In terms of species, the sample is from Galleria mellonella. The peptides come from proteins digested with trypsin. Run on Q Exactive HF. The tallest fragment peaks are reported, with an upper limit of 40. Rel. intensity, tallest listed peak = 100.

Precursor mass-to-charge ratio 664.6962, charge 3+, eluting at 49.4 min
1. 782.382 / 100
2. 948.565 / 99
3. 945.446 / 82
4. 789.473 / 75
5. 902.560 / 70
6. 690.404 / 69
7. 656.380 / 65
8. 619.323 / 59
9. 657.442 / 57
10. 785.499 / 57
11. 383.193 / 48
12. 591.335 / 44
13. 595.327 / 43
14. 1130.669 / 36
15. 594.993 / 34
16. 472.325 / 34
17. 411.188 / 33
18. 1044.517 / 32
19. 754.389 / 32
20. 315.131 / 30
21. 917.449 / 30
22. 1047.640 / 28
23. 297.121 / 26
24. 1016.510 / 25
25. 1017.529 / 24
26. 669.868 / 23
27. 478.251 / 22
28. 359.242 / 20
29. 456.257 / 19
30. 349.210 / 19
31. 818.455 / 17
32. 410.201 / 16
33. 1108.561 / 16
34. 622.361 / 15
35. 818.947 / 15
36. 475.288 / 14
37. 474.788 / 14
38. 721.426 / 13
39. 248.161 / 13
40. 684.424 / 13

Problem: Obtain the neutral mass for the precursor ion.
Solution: A neutral mass of 1991.067 Da follows from (m/z − 1.00728) × 3.

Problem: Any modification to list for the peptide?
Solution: Yes, it carries carbamidomethylation on K11.

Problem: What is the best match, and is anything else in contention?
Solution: RGEIYYYVYQK[+57.0215]ILAR
Assignment confidence: 0.90

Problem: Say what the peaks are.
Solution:
| m/z | ion |
|---|---|
| 359.242 | y3 |
| 456.257 | b4 |
| 472.325 | y4 |
| 474.788 | y7^2 |
| 475.288 | y7^2 isotope |
| 619.323 | b5 |
| 657.442 | y5 |
| 754.389 | a6 |
| 782.382 | b6 |
| 785.499 | y6 |
| 917.449 | a7 |
| 945.446 | b7 |
| 948.565 | y7 |
| 1044.517 | b8 |
| 1047.640 | y8 |

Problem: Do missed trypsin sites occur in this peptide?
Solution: 1 found, after R1.